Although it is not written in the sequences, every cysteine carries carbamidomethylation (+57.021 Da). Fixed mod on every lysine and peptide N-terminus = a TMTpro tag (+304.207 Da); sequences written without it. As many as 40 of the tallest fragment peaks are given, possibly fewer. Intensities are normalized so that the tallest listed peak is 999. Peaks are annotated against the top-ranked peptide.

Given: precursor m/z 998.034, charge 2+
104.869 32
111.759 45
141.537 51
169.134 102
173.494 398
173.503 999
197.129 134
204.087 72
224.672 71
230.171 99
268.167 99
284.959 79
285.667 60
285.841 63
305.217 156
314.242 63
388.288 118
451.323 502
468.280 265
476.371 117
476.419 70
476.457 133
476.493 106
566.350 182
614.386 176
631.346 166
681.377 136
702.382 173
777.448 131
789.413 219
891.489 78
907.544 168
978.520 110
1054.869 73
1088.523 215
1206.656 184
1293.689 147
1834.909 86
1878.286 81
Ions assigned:
mz,ion
451.32,y1
566.35,y2
681.38,y3
907.54,y5
1206.66,y8
1293.69,y9
468.28,b1
631.35,b2
702.38,b3
789.41,b4
1088.52,b7
305.22,whole tag
Hits:
  YYASPSDLLDDK [secure, 99%]
Calculated monoisotopic mass: 1994.0494 Da
Intensity explained: 41%
Backbone bonds with an ion: 8 of 11
Species: Mus musculus
Neutral mass: 1994.053 Da

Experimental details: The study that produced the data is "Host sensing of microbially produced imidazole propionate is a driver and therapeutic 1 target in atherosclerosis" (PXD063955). Organism(s): Mus musculus. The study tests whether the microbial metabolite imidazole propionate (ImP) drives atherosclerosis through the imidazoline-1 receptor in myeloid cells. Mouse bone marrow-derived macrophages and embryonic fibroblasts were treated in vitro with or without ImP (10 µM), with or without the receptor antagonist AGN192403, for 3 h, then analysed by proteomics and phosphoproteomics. Cleaved with trypsin. MS/MS on Orbitrap Fusion, fragmentation by HCD.